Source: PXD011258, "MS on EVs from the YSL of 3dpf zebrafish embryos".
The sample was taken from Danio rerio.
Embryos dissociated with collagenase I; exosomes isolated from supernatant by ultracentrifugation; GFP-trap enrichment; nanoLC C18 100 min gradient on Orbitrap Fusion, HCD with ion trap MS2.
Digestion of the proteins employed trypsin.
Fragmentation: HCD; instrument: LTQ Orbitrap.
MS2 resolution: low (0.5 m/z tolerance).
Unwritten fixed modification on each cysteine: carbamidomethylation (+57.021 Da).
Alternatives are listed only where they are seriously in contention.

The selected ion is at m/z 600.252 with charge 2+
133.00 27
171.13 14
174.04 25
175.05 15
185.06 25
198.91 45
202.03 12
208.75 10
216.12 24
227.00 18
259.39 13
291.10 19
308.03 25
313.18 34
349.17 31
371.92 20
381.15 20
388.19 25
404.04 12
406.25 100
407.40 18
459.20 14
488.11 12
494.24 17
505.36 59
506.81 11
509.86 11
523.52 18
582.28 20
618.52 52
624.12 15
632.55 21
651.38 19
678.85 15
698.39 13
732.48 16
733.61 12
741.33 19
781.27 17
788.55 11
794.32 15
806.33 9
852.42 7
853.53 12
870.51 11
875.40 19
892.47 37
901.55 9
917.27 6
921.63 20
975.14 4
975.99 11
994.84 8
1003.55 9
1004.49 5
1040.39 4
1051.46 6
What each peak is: a1+ = 133.00 | b2+ = 308.03 | y3+ = 349.17 | y4-H2O+ = 388.19 | y4+ = 406.25 | y4+ 13C = 407.40 | y5+ = 505.36 | b4+ = 582.28 | y6+ = 618.52 | y7+ = 732.48 | b6+ = 794.32 | y8-NH3+ = 875.40 | y8+ = 892.47
Interpretation: CM[Oxidation]CNLVGSSR
Probability: 0.99
Mods: oxidation on M2
Formula: C44H78N16O17S3
Calculated monoisotopic mass: 1198.4893 Da
Intensity explained: 40%
Cleavages seen: 6 of 9
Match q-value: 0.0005
Protein: Laminin subunit beta-1b precursor (lamb1b, F1REL9)
Protein's organism: Danio rerio
Observed mass: 1198.489 Da